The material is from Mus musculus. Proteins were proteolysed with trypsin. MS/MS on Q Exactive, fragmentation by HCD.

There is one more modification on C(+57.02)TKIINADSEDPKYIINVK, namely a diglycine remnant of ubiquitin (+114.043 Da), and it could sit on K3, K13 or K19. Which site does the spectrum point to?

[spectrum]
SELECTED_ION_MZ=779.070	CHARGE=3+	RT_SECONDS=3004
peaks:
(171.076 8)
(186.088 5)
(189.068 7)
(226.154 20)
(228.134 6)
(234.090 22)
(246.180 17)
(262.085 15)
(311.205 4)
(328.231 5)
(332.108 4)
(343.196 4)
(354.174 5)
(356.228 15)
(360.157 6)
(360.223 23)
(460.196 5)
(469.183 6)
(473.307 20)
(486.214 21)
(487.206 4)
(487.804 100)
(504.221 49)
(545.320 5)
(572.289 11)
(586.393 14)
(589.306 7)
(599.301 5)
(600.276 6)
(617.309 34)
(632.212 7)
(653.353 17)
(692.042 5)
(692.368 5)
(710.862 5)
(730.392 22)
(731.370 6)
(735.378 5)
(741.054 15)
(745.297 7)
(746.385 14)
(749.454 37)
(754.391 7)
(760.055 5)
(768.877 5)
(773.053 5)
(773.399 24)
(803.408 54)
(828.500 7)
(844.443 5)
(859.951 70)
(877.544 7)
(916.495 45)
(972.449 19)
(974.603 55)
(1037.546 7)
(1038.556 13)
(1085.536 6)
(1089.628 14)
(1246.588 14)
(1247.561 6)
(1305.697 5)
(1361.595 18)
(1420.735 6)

The evidence from y8++ at 487.804, y15++ at 859.951 and y8+ at 974.603 fits K3 and not K13. K3, not K19, is consistent with y8++ at 487.804, y15++ at 859.951 and y8+ at 974.603. Result: site K3, C(+57.02)TK(+114.04)IINADSEDPKYIINVK.

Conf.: 0.99
Labelled peaks: 246.180 -> y2+, 360.223 -> y3+, 473.307 -> y4+, 586.393 -> y5+, 749.454 -> y6+, 877.544 -> y7+, 974.603 -> y8+, 487.804 -> y8++, 1089.628 -> y9+, 545.320 -> y9++, 1305.697 -> y11+, 653.353 -> y11++, 1420.735 -> y12+, 710.862 -> y12++, 746.385 -> y13++, 803.408 -> y14++, 859.951 -> y15++, 916.495 -> y16++, 1037.546 -> y17++, 692.042 -> y17+++, 262.085 -> b2+, 504.221 -> b3+, 617.309 -> b4+, 730.392 -> b5+, 844.443 -> b6+, 1246.588 -> b10+, 1361.595 -> b11+, 343.196 -> y3-NH3+, 486.214 -> b3-H2O+, 599.301 -> b4-H2O+, 600.276 -> b4-NH3+, 234.090 -> a2+, 773.053 -> parent-H2O+++, 773.399 -> parent-NH3+++, 186.088 -> int. NA, 226.154 -> int. PK, 228.134 -> int. IN, 328.231 -> int. K(+114.04)I-CO, 332.108 -> int. DSE, 356.228 -> int. K(+114.04)I